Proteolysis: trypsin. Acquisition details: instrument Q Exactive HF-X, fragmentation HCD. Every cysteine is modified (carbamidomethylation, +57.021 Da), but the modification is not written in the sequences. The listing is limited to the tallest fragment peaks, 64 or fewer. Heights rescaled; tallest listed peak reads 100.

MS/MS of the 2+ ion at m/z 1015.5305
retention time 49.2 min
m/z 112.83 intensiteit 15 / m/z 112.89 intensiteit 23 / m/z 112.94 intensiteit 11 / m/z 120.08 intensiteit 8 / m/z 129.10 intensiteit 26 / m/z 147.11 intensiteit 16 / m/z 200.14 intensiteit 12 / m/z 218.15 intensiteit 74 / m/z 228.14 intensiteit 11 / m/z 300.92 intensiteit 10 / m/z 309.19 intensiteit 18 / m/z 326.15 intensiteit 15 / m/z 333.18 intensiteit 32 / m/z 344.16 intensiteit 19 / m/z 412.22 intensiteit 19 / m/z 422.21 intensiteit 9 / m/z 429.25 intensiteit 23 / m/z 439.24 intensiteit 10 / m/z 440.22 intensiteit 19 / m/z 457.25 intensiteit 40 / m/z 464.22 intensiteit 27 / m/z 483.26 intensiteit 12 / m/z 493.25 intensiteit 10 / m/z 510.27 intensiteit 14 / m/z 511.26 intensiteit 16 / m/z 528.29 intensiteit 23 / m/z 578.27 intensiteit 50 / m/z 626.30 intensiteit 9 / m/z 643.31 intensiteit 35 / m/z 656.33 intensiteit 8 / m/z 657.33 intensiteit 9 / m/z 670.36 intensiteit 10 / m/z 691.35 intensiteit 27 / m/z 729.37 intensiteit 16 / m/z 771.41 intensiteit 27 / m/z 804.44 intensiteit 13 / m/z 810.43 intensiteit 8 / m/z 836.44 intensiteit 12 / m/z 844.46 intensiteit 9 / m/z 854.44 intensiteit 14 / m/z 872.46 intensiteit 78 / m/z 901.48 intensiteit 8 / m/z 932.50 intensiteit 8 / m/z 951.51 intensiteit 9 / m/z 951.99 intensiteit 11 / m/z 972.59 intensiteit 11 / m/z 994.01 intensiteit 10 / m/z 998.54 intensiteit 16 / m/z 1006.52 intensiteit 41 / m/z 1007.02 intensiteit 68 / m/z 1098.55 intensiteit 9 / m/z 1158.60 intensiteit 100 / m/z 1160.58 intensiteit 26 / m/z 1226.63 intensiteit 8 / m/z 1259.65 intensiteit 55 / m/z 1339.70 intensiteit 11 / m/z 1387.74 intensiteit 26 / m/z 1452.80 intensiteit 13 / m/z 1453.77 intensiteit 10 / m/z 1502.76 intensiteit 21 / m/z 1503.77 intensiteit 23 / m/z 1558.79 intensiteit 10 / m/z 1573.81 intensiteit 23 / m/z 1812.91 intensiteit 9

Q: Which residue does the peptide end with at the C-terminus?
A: Lysine, K.

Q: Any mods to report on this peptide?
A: No modification to report.

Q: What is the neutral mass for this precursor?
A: 2029.046 Da [(m/z − 1.00728) × 2].

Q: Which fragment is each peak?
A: 147.11 -> y1+; 218.15 -> y2+; 333.18 -> y3+; 464.22 -> y4+; 578.27 -> y5+; 691.35 -> y6+; 804.44 -> y7+; 932.50 -> y8+; 1158.60 -> y10+; 1259.65 -> y11+; 1387.74 -> y12+; 1502.76 -> y13+; 1573.81 -> y14+; 344.16 -> b4+; 457.25 -> b5+; 528.29 -> b6+; 643.31 -> b7+; 771.41 -> b8+; 872.46 -> b9+; 1098.55 -> b11+; 1339.70 -> b13+; 670.36 -> b13++; 1452.80 -> b14+; 1812.91 -> b17+; 129.10 -> y1-H2O+; 200.14 -> y2-H2O+; 326.15 -> b4-H2O+; 439.24 -> b5-H2O+; 440.22 -> b5-NH3+; 510.27 -> b6-H2O+; 511.26 -> b6-NH3+; 854.44 -> b9-H2O+; 429.25 -> a5+; 844.46 -> a9+; 1006.52 -> parent-H2O++; 1007.02 -> parent-NH3++; 228.14 -> int(NL); 1503.77 -> y13+ iso1

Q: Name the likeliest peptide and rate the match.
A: AGTNLADKTPEQLLNMDAK
Estimated confidence: 99%